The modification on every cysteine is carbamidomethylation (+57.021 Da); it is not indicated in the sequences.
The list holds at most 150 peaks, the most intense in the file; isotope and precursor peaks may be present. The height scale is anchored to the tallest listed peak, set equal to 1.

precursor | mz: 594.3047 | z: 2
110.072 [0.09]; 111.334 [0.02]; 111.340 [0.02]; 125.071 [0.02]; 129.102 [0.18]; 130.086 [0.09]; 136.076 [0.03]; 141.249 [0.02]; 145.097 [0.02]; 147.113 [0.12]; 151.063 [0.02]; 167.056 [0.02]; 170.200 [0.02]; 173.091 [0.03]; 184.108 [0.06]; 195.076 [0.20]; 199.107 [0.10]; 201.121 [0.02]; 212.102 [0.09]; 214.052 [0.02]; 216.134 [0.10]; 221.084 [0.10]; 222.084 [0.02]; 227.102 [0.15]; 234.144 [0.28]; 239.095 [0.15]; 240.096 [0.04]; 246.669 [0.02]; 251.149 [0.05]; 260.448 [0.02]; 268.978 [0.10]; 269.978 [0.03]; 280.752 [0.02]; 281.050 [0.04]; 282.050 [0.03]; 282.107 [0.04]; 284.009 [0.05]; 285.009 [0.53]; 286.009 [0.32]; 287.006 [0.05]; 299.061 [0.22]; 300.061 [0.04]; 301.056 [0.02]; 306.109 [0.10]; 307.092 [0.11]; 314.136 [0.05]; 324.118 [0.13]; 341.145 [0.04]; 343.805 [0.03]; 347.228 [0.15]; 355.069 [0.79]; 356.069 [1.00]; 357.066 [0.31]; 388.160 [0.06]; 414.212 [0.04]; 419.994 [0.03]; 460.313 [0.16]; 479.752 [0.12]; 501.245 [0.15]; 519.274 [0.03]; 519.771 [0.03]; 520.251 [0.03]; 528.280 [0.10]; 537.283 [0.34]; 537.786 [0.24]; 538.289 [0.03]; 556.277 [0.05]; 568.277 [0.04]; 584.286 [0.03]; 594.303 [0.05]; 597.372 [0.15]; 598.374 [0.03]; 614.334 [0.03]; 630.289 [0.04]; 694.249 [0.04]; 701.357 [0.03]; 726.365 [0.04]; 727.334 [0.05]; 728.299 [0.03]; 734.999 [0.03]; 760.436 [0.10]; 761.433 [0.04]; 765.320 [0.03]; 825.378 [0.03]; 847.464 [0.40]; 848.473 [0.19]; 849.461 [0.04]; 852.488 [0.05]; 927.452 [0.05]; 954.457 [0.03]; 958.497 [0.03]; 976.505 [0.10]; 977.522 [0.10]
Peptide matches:
#1 NPQ(deam)SYHLLSK (firm)
Modifications: deamidation on Q3
Backbone bonds with an ion: 9 of 9
Source protein: Protein ABHD18 (ABHD18, Q0P651)
Position in protein: 321-330
Species: Homo sapiens
Precursor neutral mass: 1186.595 Da
Matched peaks: 147.11 [y1]; 234.14 [y2]; 347.23 [y3]; 460.31 [y4]; 597.37 [y5]; 760.44 [y6]; 847.46 [y7]; 976.51 [y8]; 537.28 [y9(2+)]; 212.10 [b2]; 341.15 [b3]; 728.30 [b6]; 954.46 [b8]; 129.10 [y1-18]; 130.09 [y1-17]; 216.13 [y2-18]; 958.50 [y8-18]; 479.75 [y8-18(2+)]; 528.28 [y9-18(2+)]; 195.08 [b2-17]; 324.12 [b3-17]; 184.11 [a2]; 594.30 [precursor(2+)]; 314.14 [internal PQ(deam)S]; 388.16 [internal SYH]; 414.21 [internal YHL]; 501.25 [internal SYHL]; 110.07 [imm(H)]; 136.08 [imm(Y)]; 537.79 [y9(2+) 13C]; 538.29 [y9(2+) 13C2]; 598.37 [y5 13C]; 761.43 [y6 13C]; 848.47 [y7 13C]

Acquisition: Sample: Homo sapiens. Protease: trypsin. How were the ions fragmented? By HCD.